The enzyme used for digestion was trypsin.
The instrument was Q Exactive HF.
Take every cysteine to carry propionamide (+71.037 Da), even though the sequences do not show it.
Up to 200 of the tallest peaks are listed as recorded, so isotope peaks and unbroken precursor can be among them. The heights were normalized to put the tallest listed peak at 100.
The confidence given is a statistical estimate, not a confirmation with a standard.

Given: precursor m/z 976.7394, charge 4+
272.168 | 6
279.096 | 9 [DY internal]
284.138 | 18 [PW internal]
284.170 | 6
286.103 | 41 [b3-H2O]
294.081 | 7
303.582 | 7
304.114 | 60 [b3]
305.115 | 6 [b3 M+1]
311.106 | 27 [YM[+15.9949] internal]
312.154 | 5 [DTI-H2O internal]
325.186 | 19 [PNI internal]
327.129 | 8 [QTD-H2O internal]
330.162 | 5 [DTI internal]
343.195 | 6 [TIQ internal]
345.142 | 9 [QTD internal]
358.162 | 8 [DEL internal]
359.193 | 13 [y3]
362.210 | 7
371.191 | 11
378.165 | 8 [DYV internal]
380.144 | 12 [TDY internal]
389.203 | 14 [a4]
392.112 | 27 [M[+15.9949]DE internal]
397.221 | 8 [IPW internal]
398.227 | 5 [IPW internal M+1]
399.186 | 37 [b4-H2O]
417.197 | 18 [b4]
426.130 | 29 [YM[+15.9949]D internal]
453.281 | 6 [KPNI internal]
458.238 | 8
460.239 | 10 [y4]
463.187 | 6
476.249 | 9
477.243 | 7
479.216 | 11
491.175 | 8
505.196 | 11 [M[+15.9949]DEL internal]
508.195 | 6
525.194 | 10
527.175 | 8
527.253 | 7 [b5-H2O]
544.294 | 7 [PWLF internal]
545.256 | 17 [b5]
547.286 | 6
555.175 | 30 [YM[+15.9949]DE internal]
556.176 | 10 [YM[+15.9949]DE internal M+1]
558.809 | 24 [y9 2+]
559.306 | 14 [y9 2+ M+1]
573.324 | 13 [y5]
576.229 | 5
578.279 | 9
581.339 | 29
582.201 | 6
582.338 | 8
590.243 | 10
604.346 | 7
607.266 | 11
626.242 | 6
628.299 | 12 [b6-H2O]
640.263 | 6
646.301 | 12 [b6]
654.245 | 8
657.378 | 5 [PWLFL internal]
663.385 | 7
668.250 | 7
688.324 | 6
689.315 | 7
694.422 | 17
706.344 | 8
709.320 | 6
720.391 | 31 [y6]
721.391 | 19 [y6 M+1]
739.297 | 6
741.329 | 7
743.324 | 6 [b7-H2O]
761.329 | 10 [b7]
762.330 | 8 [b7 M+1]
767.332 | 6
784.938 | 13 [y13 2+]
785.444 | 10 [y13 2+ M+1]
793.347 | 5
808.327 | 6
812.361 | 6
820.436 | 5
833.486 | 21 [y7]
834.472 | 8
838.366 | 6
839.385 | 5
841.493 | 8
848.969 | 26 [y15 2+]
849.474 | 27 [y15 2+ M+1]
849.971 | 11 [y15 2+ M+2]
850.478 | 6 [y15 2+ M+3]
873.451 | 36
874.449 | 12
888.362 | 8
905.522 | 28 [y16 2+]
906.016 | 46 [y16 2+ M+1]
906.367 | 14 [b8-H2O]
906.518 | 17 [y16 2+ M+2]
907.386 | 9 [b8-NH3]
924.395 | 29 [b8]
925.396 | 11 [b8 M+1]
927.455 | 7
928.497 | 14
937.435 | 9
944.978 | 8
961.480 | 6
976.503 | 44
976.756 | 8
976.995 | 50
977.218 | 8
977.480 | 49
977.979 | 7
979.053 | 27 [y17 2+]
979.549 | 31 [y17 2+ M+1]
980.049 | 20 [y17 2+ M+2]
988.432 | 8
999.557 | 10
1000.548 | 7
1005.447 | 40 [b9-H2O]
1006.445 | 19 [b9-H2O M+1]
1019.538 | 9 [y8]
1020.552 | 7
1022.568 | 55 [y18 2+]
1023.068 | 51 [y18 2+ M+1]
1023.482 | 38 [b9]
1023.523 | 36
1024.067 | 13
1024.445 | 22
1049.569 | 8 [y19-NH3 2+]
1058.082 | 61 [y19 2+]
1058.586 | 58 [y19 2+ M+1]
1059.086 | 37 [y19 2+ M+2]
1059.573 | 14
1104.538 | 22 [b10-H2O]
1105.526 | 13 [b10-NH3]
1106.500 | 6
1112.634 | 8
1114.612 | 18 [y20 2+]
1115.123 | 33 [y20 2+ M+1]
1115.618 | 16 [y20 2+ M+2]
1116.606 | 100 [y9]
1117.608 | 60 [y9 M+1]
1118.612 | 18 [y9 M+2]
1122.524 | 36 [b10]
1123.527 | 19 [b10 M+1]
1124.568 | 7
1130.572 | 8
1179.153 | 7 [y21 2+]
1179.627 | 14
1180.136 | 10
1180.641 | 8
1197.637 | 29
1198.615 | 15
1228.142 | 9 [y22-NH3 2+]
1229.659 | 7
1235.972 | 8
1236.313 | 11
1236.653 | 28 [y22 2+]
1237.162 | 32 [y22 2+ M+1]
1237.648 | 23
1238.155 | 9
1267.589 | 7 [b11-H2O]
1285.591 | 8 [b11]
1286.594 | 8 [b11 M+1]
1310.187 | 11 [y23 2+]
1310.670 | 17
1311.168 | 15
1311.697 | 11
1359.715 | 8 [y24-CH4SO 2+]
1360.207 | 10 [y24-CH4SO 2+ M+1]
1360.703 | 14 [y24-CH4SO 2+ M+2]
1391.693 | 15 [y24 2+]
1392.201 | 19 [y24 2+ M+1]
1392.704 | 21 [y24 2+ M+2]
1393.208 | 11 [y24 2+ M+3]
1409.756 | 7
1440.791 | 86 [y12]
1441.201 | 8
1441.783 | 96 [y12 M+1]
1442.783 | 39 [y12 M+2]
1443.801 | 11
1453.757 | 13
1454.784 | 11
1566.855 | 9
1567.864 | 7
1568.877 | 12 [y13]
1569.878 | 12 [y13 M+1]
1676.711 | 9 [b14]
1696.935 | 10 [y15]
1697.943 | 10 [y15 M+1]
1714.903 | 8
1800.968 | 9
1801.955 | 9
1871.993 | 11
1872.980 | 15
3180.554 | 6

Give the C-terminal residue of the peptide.
Lysine [K].

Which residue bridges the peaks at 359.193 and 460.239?
Observed 101.046, residue mass 101.048, matched to threonine (T).

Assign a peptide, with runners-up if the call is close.
SDTIQTDYVVYM[+15.9949]DELASFIGAKPNIPWLFLTDPK 99%

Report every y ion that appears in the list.
y3, y4, y5, y6, y7, y8, y9, y12, y13, y15, y16, y17, y18, y19, y20, y21, y22, y23 and y24.

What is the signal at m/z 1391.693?
The ion at m/z 1391.693 is y24 2+, corresponding to the last 24 residues (YMDELASFIGAKPNIPWLFLTDPK), charge 2+.

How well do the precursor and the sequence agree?
Taking 976.7405 as the calculated m/z, the error equals -1.1 ppm.

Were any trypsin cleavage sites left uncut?
Missed sites: 0.